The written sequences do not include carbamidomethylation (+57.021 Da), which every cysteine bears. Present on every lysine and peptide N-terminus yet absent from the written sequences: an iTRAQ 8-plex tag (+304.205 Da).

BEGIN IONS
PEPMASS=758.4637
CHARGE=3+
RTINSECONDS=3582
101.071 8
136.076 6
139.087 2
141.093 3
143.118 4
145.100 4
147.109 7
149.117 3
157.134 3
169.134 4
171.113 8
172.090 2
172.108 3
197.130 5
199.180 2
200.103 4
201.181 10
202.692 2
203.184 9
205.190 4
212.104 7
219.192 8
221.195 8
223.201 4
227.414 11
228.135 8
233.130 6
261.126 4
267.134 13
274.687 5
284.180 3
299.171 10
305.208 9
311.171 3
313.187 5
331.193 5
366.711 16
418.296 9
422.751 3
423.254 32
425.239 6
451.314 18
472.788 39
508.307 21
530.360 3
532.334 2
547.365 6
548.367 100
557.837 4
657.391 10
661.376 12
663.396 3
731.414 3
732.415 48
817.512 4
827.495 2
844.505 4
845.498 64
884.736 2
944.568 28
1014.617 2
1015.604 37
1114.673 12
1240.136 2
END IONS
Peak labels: 451.31 [y_1 +K]; 548.37 [y_2 +P]; 274.69 [y_2²⁺]; 663.40 [y_3 +D]; 418.30 [b_1 +I]; 532.33 [b_2 +N]; 661.38 [b_3 +E]; 732.42 [b_4 +A]; 845.50 [b_5 +I]; 944.57 [b_6 +V]; 1015.60 [b_7 +A]; 1114.67 [b_8 +V]; 530.36 [y_2-H2O]; 1014.62 [y_7-NH3]; 827.50 [b_5-H2O]; 143.12 [internal VA-CO]; 171.11 [internal VA]; 172.11 [internal QA-CO]; 200.10 [internal QA]; 228.14 [internal VQ]; 299.17 [internal AVQ]; 313.19 [internal QAI]; 101.07 [imm. Q]
Possible sequences:
1) INEAIVAVQAIIADPK (prob. 0.99)
Cleavages seen: 11 of 15; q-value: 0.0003; Precursor neutral mass: 2272.369 Da; Stretches of unproven order: Q9-A13

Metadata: The sample is from Capra hircus. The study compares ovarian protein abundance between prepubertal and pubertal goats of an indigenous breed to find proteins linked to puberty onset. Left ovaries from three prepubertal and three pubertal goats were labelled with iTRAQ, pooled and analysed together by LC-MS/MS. The sample: strain: Anhui white goat; material: ovary; itraq mix: prepubertal and pubertal ovaries. The peptides come from proteins digested with trypsin. Measured on Q Exactive HF.